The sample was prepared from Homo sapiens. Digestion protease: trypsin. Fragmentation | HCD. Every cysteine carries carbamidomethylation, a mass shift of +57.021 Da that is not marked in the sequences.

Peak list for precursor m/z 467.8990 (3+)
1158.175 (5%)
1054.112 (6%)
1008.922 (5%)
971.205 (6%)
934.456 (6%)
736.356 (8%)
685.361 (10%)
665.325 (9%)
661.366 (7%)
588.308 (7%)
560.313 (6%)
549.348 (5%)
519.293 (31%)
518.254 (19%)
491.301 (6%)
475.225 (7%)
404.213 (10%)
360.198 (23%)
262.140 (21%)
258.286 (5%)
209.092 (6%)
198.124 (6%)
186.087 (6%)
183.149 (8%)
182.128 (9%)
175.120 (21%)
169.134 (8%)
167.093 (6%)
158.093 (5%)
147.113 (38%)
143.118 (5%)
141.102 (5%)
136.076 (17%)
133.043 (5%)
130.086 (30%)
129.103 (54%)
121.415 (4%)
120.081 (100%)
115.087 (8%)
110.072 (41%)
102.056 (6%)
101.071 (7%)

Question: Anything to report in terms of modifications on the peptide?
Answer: Yes (oxidation on M5).

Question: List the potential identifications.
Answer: KYNIM[+15.9949]AFNAADK
Estimated confidence: 99%

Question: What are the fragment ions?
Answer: y1 = 147.113; y2 = 262.140; y3++ = 167.093; y4 = 404.213; y5 = 518.254; y6 = 665.325; y7 = 736.356; b4 = 519.293; y1-H2O = 129.103; y1-NH3 = 130.086; a4 = 491.301; internal-NA-CO = 158.093; internal-NA = 186.087; immonium F = 120.081; immonium Y = 136.076